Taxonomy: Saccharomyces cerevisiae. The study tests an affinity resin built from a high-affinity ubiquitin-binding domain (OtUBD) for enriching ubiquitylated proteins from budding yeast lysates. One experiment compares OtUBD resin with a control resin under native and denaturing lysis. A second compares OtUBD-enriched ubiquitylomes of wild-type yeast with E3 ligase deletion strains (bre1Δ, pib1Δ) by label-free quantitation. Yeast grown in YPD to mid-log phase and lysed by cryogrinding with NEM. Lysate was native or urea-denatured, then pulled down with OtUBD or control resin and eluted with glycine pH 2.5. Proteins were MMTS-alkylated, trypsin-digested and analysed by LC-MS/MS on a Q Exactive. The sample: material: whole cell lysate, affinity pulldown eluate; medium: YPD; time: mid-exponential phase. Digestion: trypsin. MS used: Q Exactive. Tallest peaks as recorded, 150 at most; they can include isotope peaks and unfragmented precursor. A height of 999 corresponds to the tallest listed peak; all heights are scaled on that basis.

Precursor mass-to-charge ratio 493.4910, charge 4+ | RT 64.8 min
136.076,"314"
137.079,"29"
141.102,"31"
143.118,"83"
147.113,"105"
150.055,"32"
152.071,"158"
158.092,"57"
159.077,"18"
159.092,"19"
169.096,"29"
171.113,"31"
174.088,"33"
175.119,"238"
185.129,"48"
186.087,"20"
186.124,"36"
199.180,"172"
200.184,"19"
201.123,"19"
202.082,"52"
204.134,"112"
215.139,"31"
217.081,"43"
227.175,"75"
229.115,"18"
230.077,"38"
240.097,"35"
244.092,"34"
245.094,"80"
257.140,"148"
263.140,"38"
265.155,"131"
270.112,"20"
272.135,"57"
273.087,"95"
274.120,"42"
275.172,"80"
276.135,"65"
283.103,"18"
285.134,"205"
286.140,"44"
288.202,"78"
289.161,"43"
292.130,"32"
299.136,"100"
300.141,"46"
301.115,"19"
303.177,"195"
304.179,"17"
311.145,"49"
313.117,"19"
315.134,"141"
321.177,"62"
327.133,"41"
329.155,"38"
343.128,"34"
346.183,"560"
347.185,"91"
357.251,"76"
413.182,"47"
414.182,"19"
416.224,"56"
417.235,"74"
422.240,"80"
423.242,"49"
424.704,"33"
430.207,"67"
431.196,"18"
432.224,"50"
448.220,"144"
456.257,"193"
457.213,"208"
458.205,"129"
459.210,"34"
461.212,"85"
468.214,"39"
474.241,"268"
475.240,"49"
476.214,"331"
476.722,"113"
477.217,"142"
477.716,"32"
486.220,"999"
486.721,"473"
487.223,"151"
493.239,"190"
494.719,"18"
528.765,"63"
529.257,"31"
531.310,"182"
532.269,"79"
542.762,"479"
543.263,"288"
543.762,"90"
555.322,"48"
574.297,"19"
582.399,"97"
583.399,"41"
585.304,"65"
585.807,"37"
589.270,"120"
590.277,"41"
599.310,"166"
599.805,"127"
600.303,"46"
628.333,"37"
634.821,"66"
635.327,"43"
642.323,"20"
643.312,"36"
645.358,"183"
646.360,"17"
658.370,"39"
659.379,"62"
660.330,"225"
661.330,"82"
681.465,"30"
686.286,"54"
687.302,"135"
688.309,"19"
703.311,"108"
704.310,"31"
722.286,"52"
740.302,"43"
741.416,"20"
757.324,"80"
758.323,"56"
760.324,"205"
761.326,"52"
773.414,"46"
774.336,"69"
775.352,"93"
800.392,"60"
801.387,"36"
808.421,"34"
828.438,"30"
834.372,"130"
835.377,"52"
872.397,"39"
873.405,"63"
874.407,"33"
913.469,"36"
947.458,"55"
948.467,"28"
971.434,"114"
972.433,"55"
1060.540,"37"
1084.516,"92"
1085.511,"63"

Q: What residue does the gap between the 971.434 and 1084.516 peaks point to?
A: The gap equals 113.082 and corresponds to leucine or isoleucine (L/I), which has a residue mass of 113.084.

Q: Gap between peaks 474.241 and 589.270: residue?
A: The difference is 115.029, which corresponds to aspartate (D), residue mass 115.027.

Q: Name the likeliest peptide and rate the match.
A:
- HFSNDRVDIIANDQGNR	almost certain, 99%

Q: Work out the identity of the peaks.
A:
mz,ion
175.119,y1
289.161,y2
346.183,y3
474.241,y4
589.270,y5
703.311,y6
800.392,y14^2+
285.134,b2
971.434,b8
486.220,b8^2+
1084.516,b9
542.762,b9^2+
599.310,b10^2+
634.821,b11^2+
158.092,y1-NH3
272.135,y2-NH3
329.155,y3-NH3
457.213,y4-NH3
686.286,y6-NH3
257.140,a2
174.088,int. SN-CO
185.129,int. IA
186.087,int. AN
199.180,int. II-CO
202.082,int. SN
227.175,int. II
230.077,int. ND
244.092,int. DQ
301.115,int. AND
200.184,int. II-CO isotope
286.140,b2 isotope
347.185,y3 isotope
475.240,y4 isotope
486.721,b8^2+ isotope
487.223,b8^2+ 2nd isotope
543.263,b9^2+ isotope
543.762,b9^2+ 2nd isotope
590.277,y5 isotope
635.327,b11^2+ isotope
704.310,y6 isotope
972.433,b8 isotope
1085.511,b9 isotope

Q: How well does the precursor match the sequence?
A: That is an error of -0.3 ppm, since the calculated m/z is 493.4911.